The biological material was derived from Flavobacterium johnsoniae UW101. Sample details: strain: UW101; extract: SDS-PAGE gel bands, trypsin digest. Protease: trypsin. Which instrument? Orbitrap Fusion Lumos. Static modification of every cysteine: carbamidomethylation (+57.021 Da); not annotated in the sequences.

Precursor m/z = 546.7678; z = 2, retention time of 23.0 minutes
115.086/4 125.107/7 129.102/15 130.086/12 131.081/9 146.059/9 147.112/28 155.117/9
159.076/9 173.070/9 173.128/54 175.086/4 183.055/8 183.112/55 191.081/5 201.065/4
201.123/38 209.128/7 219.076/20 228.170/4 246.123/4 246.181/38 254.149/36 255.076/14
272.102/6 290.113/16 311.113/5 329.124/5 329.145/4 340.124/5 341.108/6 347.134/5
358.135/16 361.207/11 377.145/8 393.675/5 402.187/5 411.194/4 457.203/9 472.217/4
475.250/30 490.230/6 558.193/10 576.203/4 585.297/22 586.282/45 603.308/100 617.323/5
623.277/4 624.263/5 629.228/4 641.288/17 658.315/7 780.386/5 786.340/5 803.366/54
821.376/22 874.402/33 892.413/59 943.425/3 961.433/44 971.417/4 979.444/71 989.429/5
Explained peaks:
| m/z | ion |
|---|---|
| 147.112 | y1 |
| 246.181 | y2 |
| 361.207 | y3 |
| 475.250 | y4 |
| 603.308 | y5 |
| 821.376 | y6 |
| 411.194 | y6 2+ |
| 892.413 | y7 |
| 979.444 | y8 |
| 201.123 | b2 |
| 490.230 | b4 |
| 129.102 | y1-H2O |
| 130.086 | y1-NH3 |
| 228.170 | y2-H2O |
| 585.297 | y5-H2O |
| 586.282 | y5-NH3 |
| 803.366 | y6-H2O |
| 402.187 | y6-H2O 2+ |
| 874.402 | y7-H2O |
| 961.433 | y8-H2O |
| 183.112 | b2-H2O |
| 254.149 | b3-H2O |
| 472.217 | b4-H2O |
| 173.128 | a2 |
| 131.081 | internal SA-CO |
| 159.076 | internal SA |
| 290.113 | internal AW[+31.9898] |
| 329.145 | internal NDV |
| 347.134 | internal W[+31.9898]Q |
| 358.135 | internal QND |
| 377.145 | internal SAW[+31.9898] |
| 457.203 | internal QNDV |
| 576.203 | internal W[+31.9898]QND |
Possible sequences:
1. LSAW[+31.9898]QNDVK 90%
PTMs: dioxidation on W4 | Monoisotopic mass: 1091.5247 Da | Share of listed intensity explained: 80% | Bond coverage: 8 of 8 | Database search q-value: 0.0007 | Protein's organism: Flavobacterium johnsoniae | Order not shown by the fragments: none